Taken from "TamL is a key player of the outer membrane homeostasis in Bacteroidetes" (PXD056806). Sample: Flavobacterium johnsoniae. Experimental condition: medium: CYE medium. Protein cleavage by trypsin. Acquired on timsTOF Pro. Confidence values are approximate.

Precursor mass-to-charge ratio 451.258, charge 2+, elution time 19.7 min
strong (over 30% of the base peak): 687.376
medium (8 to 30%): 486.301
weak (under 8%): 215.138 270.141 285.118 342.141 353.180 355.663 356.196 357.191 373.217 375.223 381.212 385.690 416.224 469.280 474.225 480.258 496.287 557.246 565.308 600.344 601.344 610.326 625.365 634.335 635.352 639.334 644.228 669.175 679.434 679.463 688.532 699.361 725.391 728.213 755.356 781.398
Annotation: 215.138: b2 | 356.196: y3-NH3 | 373.217: y3 | 469.280: y4-NH3 | 486.301: y4 | 600.344: y5 | 687.376: y6
Top hit: TISNIPTR [very strong, 99%]
Elemental formula: C38H68N12O13
Calculated mass: 900.5029 Da
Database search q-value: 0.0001
Species: Flavobacterium johnsoniae
Order not shown by the fragments: T1-I2, P6-R8